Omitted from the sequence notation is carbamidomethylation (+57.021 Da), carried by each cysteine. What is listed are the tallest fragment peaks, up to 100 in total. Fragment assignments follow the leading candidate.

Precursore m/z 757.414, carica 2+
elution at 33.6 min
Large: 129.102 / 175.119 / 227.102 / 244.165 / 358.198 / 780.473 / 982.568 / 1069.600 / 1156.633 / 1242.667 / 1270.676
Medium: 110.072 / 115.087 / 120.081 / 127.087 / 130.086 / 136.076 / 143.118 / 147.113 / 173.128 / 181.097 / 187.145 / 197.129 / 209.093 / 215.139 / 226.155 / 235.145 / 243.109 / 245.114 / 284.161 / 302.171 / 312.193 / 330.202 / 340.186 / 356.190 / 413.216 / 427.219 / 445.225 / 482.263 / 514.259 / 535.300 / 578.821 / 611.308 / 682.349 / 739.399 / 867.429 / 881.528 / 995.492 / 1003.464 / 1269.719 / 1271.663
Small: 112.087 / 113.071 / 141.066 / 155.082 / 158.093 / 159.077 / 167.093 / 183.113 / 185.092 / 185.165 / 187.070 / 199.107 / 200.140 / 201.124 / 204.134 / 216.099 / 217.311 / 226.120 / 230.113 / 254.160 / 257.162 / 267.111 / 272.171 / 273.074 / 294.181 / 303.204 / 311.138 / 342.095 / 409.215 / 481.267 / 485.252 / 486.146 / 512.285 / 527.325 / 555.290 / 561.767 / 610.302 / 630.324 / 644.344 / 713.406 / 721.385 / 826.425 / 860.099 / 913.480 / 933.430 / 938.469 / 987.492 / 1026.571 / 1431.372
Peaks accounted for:
| m/z | ion |
|---|---|
| 147.11 | y1 |
| 244.17 | y2 |
| 527.33 | y5 |
| 780.47 | y7 |
| 881.53 | y8 |
| 982.57 | y9 |
| 1069.60 | y10 |
| 535.30 | y10++ |
| 1156.63 | y11 |
| 578.82 | y11++ |
| 1269.72 | y12 |
| 245.11 | b2 |
| 358.20 | b3 |
| 445.23 | b4 |
| 1270.68 | b12 |
| 129.10 | y1-H2O |
| 130.09 | y1-NH3 |
| 226.16 | y2-H2O |
| 227.10 | b2-H2O |
| 340.19 | b3-H2O |
| 427.22 | b4-H2O |
| 514.26 | b5-H2O |
| 485.25 | b9-H2O++ |
| 330.20 | a3 |
| 1242.67 | a12 |
| 173.13 | int. LS-CO |
| 181.10 | int. TP-H2O |
| 183.11 | int. LS-H2O |
| 185.09 | int. PS |
| 187.15 | int. TL-CO |
| 197.13 | int. VP |
| 199.11 | int. TP |
| 201.12 | int. LS |
| 215.14 | int. TL |
| 254.16 | int. PR |
| 284.16 | int. PSV |
| 302.17 | int. TLS |
| 112.09 | immonium R-NH3 |
Possible sequences:
1. [Acetyl]-TTLSSTTPRPSVPK (prob. 0.99)
Mods: acetylation on the N-terminus | Formula: C65H112N18O23 | Monoisotopic mass: 1512.8148 Da | Bond coverage: 9 of 13 | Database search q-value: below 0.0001 | From protein: Uncharacterized protein (PTTT1_LOCUS10756, A0A8J9X1W1) | Location: 2-15

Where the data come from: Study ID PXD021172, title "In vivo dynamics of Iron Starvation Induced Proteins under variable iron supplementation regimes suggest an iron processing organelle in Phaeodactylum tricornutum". Sample: Phaeodactylum tricornutum. Sample conditions: material: cells. The protease used was trypsin. Acquired on Q Exactive Plus.